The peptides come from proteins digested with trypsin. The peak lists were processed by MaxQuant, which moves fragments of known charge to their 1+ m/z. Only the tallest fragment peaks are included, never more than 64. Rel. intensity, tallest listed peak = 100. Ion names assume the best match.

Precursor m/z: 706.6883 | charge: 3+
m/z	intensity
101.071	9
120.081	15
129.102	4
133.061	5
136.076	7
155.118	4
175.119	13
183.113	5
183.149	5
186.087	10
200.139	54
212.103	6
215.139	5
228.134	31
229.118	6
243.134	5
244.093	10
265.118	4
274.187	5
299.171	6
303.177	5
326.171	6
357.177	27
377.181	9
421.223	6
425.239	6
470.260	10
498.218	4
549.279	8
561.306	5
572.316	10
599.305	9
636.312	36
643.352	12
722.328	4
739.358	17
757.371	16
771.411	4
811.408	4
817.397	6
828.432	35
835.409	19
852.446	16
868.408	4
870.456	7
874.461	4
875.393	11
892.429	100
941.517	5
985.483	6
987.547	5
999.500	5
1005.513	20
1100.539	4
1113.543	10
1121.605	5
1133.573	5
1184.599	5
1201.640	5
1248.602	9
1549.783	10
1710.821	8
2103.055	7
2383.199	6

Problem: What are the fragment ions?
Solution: 175.119 is y1+ +R, 274.187 is y2+ +V, 421.223 is y3+ +M[+15.9949], 549.279 is y4+ +Q, 636.312 is y5+ +S, 835.409 is y7+ +QA, 892.429 is y8+ +G, 1005.513 is y9+ +I, 1133.573 is y10+ +Q, 1248.602 is y11+ +D, 228.134 is b2+ +NI, 357.177 is b3+ +E, 470.260 is b4+ +L, 599.305 is b5+ +E, 757.371 is b7+ +GT, 870.456 is b8+ +I, 985.483 is b9+ +D, 1113.543 is b10+ +Q, 572.316 is y5-CH4SO+, 643.352 is y6-CH4SO+, 771.411 is y7-CH4SO+, 817.397 is y7-H2O+, 828.432 is y8-CH4SO+, 941.517 is y9-CH4SO+, 1184.599 is y11-CH4SO+, 739.358 is b7-H2O+, 852.446 is b8-H2O+, 200.139 is a2+, 186.087 is int(GQ), 215.139 is int(TI), 229.118 is int(ID), 243.134 is int(IE), 244.093 is int(DQ), 299.171 is int(QIG), 101.071 is imm Q

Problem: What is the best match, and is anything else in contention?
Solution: NIELEGTIDQIGQASQM[+15.9949]VR
How sure: confident
Close rivals: -